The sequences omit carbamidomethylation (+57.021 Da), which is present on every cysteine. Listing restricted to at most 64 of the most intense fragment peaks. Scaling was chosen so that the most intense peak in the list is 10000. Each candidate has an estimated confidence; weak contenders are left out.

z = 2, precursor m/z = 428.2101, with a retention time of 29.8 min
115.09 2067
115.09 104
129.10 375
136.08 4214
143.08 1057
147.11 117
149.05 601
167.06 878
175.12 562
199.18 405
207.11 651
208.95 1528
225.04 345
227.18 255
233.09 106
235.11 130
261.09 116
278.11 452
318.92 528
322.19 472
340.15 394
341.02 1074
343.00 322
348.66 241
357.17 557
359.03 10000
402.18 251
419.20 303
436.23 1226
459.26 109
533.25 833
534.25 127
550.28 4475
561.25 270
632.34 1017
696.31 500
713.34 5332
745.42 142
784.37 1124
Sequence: AAYNNFR 0.99
Monoisotopic mass: 854.4035 Da | Intensity explained: 55% | Bond coverage: 6 of 6 | Source protein: Angiopoietin-2 (ANGPT2, O15123) | Position in protein: 17-23 | Protein's organism: Homo sapiens | Precursor neutral mass: 854.406 Da | Order taken from the database: none
Ion assignments:
115.09 2067 a2
115.09 104 unknown
129.10 375 unknown
136.08 4214 immonium Y
143.08 1057 b2
147.11 117 unknown
149.05 601 unknown
167.06 878 unknown
175.12 562 y1
199.18 405 unknown
207.11 651 int AY-CO
208.95 1528 unknown
225.04 345 unknown
227.18 255 unknown
233.09 106 unknown
235.11 130 int AY
261.09 116 unknown
278.11 452 int YN
318.92 528 unknown
322.19 472 y2
340.15 394 unknown
341.02 1074 unknown
343.00 322 unknown
348.66 241 y5-NH3^2
357.17 557 y5^2
359.03 10000 unknown
402.18 251 b4-H2O
419.20 303 precursor-H2O^2
436.23 1226 y3
459.26 109 unknown
533.25 833 unknown
534.25 127 unknown
550.28 4475 y4
561.25 270 unknown
632.34 1017 unknown
696.31 500 y5-NH3
713.34 5332 y5
745.42 142 unknown
784.37 1124 y6

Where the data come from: The sample comes from Homo sapiens. Acquired with HCD fragmentation.